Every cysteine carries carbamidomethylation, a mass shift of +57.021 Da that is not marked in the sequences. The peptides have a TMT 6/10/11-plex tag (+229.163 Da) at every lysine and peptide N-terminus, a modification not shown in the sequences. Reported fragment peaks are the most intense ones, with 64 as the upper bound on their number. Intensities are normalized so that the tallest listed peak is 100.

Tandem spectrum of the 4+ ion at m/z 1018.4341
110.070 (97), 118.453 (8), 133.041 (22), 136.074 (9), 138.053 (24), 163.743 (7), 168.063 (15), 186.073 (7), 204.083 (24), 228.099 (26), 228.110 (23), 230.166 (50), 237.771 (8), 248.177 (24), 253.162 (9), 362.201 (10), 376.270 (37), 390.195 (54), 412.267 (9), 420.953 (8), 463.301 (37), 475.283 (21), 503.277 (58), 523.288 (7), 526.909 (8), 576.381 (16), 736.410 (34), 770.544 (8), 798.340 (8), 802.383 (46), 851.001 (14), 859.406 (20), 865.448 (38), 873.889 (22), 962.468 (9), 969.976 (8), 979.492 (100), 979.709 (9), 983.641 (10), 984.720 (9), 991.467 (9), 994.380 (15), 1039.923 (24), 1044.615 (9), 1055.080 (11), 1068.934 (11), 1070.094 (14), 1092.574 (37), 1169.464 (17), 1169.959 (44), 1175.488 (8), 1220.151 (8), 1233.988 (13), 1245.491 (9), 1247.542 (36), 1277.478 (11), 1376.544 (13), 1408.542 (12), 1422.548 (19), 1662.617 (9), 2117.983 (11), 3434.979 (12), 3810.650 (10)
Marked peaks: 376.270 y(1)+ +K, 463.301 y(2)+ +S, 576.381 y(3)+ +L, 736.410 y(4)+ +C, 865.448 y(5)+ +E, 979.492 y(6)+ +N, 1092.574 y(7)+ +I, 390.195 b(1)+ +C, 503.277 b(2)+ +I, 802.383 b(5)+ +PSD, 859.406 b(6)+ +G, 1247.542 b(9)+ +LCD, 873.889 b(13)++, 1039.923 b(16)++ +CGD, 1169.464 b(19)++ +GSD, 1233.988 b(20)++ +E, 962.468 y(6)-NH3+, 362.201 a(1)+, 475.283 a(2)+, 110.070 immonium H, 133.041 immonium C(cam), 230.166 cleaved tag, 1169.959 b(19)++ 13C
Proposed peptide: CIPSDGLCDIRDDCGDGSDETNCHINECLSK
Confidence in the match: 0.99
Monoisotopic mass: 4069.7586 Da; Mass error: -12.6 ppm; Matched intensity: 64%; Protein match: Low-density lipoprotein receptor-related protein 1B (Lrp1b, Q9JI18); Residues: 2903-2933; Precursor neutral mass: 4069.707 Da; Stretches of unproven order: P3-D5, L7-D9, I10-D13, C14-D16, G17-D19, T21-H24

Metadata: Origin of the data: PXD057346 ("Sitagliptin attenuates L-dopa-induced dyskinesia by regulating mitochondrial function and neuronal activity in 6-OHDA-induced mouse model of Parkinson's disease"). The analysed material came from Mus musculus. Sample conditions: run type: fraction series; material: striatum; mixed conditions: vehicle + L-dopa and sitagliptin + L-dopa; fraction: fraction 07. enzyme=trypsin. Acquisition: HCD on Orbitrap Exploris 240.